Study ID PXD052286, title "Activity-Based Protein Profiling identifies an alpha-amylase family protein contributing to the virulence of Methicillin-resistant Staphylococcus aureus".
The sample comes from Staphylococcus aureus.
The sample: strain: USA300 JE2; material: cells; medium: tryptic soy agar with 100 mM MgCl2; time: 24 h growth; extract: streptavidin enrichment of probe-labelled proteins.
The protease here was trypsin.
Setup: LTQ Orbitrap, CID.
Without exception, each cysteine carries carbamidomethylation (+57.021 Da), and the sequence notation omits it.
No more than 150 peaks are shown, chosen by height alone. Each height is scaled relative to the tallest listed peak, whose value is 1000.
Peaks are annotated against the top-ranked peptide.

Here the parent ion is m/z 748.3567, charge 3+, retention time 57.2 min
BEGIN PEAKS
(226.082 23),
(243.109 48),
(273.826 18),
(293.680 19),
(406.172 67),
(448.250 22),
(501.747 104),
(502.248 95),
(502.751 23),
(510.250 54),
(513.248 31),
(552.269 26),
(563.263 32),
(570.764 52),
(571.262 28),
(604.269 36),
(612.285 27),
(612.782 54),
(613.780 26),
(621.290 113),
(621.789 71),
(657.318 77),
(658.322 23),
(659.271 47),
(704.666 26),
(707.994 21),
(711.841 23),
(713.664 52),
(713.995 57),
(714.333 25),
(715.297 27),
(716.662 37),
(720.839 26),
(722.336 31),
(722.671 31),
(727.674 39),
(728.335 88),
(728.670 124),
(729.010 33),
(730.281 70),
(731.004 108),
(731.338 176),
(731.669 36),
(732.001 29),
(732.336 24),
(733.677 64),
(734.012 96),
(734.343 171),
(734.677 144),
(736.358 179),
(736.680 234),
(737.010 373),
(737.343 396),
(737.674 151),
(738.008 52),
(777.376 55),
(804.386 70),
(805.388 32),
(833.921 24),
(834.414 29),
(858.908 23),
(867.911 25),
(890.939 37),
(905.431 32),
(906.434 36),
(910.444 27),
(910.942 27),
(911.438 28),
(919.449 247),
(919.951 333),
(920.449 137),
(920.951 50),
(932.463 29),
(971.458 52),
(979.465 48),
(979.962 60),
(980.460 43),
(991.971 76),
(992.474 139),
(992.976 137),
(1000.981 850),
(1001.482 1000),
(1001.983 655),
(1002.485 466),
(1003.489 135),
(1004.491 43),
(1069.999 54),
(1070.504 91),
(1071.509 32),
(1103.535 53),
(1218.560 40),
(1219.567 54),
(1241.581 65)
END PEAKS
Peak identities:
226.082 → b2-NH3
243.109 → b2
406.172 → b3
501.747 → y8^2+
502.248 → y8^2+ 13C
502.751 → y8^2+ 13C2
510.250 → y4
552.269 → y9^2+
657.318 → y5
658.322 → y5 13C
777.376 → y13^2+
804.386 → y6
805.388 → y6 13C
833.921 → y14^2+
890.939 → y15^2+
905.431 → y7
906.434 → y7 13C
910.444 → y16-H2O^2+
910.942 → y16-H2O^2+ 13C
911.438 → y16-H2O^2+ 13C2
919.449 → y16^2+
919.951 → y16^2+ 13C
920.449 → y16^2+ 13C2
920.951 → y16^2+ 13C3
991.971 → y17-H2O^2+
992.474 → y17-NH3^2+
992.976 → y17-NH3^2+ 13C
1000.981 → y17^2+
1001.482 → y17^2+ 13C
1001.983 → y17^2+ 13C2
1002.485 → y17^2+ 13C3
1103.535 → y9
1241.581 → b11
Putative IDs:
1. NQYGNLSLLDTPTFFFGMR with a sodium ion in place of a proton (+21.982 Da); the site is not settled: probable
Protein: Pyruvate carboxylase (pycA, A0A0H3JRU9) | Taxon: Staphylococcus aureus | Measured neutral mass: 2242.048 Da